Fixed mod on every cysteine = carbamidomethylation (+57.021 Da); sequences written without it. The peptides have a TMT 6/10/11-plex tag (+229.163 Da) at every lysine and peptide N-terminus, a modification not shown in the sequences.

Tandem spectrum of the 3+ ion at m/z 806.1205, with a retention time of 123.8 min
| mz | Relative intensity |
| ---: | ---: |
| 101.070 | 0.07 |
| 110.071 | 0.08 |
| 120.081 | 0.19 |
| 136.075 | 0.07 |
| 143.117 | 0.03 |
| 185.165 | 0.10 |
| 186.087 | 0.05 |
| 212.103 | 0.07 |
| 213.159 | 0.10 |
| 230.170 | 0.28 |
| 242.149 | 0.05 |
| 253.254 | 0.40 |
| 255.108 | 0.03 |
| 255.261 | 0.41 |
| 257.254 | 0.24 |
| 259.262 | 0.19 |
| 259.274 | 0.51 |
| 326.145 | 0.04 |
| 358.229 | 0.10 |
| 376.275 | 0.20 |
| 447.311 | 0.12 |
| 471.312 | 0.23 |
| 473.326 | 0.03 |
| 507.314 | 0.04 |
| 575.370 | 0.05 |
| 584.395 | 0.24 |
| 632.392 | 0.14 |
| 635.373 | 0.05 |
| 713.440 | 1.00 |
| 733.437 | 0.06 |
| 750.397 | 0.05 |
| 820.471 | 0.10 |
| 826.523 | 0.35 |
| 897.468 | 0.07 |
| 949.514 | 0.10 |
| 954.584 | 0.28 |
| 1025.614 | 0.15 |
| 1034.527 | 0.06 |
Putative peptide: QLLELQANSAAVESTGQAK, probability 99%
Modifications: only the fixed ones
Chemical formula: C98[13C]8H180N26[15N]2O35
Intensity explained: 56%
Neutral mass: 2415.340 Da
Order not shown by the fragments: N8-V12
Fragment annotation: y1 376.275, y2 447.311, y3 575.370, y4 632.392, y5 733.437, y6 820.471, y7 949.514, b1 358.229, b2 471.312, b3 584.395, b4 713.440, b5 826.523, b6 954.584, b7 1025.614, int AN 186.087, int LQ 242.149, Imm-Q 101.070, intact tag 230.170

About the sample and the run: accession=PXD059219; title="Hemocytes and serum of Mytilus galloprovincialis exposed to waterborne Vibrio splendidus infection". Taxonomy: Mytilus galloprovincialis. Hemolymph pools centrifuged into hemocytes and serum; urea/thiourea/CHAPS lysis, acetone precipitation, TCEP/IAA, trypsin digestion; TMT-10plex labelling (5 control, 5 infected), high-pH reversed-phase fractionation into 8 fractions; nanoLC-MS/MS on LTQ-Orbitrap Elite. Sample conditions: run type: fraction series; material: hemocytes; tmt mix: 5 control and 5 Vibrio splendidus infected pools; fraction: high pH fraction 5. Peptides were generated by digestion with trypsin. MS/MS acquired on LTQ Orbitrap Elite.